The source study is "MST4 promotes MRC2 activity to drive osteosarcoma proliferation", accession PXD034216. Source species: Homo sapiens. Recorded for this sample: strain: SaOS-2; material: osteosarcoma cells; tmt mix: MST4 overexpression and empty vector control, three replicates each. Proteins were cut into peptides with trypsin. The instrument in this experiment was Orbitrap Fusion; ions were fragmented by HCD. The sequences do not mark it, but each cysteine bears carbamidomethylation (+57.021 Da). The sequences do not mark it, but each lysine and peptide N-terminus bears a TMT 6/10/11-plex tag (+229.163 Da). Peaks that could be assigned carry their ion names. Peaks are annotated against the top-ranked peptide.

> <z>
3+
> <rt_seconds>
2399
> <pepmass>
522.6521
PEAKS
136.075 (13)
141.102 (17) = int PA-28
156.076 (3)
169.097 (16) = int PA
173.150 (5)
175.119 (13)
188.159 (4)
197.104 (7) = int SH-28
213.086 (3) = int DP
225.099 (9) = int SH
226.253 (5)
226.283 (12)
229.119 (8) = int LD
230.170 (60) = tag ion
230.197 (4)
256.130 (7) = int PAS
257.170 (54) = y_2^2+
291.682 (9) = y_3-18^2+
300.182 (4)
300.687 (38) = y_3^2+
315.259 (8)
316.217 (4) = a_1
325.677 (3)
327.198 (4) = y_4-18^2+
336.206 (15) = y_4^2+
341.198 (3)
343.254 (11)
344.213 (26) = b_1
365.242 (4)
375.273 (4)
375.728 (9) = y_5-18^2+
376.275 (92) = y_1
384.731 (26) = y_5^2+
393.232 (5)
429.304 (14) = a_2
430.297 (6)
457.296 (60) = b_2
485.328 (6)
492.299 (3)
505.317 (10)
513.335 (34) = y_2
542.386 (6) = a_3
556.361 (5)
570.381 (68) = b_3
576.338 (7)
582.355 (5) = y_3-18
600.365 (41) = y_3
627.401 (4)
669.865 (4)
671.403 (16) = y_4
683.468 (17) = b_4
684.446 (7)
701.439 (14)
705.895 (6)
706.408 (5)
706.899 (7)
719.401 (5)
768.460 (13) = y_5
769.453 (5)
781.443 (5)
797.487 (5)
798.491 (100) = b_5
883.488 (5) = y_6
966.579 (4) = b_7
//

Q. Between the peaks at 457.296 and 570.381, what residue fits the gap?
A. The two peaks differ by 113.085; this matches leucine or isoleucine (L/I), residue mass 113.084.

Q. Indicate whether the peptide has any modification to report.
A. Nope.

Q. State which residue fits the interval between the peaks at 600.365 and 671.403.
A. It works out to 71.038, which fits alanine (A) (residue mass 71.037).

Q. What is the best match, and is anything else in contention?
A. NLLLDPASHK
Assignment confidence: high

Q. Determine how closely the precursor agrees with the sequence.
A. A theoretical m/z of 522.6520 puts the error at +0.1 ppm.

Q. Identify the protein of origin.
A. Microtubule-associated protein 1S (MAP1S, Q66K74), residues 104 to 113.